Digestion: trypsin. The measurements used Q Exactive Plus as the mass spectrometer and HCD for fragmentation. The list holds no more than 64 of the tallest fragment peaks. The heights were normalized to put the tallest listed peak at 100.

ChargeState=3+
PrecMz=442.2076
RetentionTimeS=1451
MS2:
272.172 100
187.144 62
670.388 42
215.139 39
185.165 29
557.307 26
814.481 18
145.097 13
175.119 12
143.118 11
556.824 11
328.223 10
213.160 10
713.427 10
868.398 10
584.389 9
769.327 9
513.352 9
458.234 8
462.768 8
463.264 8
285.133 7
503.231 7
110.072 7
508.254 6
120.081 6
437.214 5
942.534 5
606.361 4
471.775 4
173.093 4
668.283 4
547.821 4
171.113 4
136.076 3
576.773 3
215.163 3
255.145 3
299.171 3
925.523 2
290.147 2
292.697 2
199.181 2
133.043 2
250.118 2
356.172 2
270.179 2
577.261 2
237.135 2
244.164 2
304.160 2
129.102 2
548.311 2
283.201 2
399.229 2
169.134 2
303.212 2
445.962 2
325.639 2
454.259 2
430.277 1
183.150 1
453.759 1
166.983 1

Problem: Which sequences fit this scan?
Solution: {"TAFHVTC[Carbamidomethyl]AFDR": "99%"}

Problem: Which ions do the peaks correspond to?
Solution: 110.072 = immonium H | 120.081 = immonium F | 133.043 = immonium C(cam) | 145.097 = a2 | 173.093 = b2 | 175.119 = y1 | 290.147 = y2 | 325.639 = y5-18^2 | 437.214 = y3 | 503.231 = y8^2 | 508.254 = y4 | 576.773 = y9^2 | 668.283 = y5 | 769.327 = y6 | 868.398 = y7